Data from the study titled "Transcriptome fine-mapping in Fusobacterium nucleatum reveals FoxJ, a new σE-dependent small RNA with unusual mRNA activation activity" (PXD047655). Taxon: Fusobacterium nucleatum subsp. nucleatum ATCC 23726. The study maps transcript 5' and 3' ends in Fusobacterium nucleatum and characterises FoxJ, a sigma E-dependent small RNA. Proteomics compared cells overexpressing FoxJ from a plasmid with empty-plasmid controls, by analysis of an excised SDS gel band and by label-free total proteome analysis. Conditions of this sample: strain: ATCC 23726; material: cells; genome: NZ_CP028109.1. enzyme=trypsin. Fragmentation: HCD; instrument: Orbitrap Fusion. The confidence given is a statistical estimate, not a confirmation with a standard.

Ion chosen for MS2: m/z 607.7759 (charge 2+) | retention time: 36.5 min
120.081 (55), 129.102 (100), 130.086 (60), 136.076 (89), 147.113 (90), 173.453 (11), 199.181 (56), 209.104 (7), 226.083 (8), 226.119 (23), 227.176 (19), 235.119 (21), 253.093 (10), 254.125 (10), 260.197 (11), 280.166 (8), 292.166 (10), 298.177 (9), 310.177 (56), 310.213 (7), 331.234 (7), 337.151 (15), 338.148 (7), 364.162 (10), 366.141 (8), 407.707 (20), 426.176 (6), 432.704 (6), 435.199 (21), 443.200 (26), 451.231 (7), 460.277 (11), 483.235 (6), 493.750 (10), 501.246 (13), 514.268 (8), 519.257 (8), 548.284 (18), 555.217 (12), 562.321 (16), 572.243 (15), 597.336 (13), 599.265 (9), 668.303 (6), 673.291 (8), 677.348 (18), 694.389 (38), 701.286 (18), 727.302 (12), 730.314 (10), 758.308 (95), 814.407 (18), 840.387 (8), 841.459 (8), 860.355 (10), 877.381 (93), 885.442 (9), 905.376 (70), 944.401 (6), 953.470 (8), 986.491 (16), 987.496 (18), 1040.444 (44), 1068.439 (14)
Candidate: NRGDEEGFYK
Estimated probability: 0.99
Monoisotopic mass: 1213.5364 Da; Mass error: +0.7 ppm; Bond coverage: 7 of 9; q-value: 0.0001; Organism: Fusobacterium nucleatum; Observed mass: 1213.537 Da
Ion assignments: y1 147.11, y2 310.18, y4 514.27, y8 944.40, b4 443.20, b5 572.24, b6 701.29, b7 758.31, b8 905.38, b9 1068.44, y1-H2O 129.10, y1-NH3 130.09, y2-H2O 292.17, b2-NH3 254.13, b4-NH3 426.18, b5-NH3 555.22, a6 673.29, a7 730.31, a8 877.38, a9 1040.44, precursor-NH3^2+ 599.27, immonium F 120.08, immonium Y 136.08
Likely also present: LITAHDSTNIK/2 at m/z 606.83, with b2 227.18, y2 260.20, y5 562.32, y6 677.35, y7 814.41, y8 885.44, b9 953.47, y9 986.49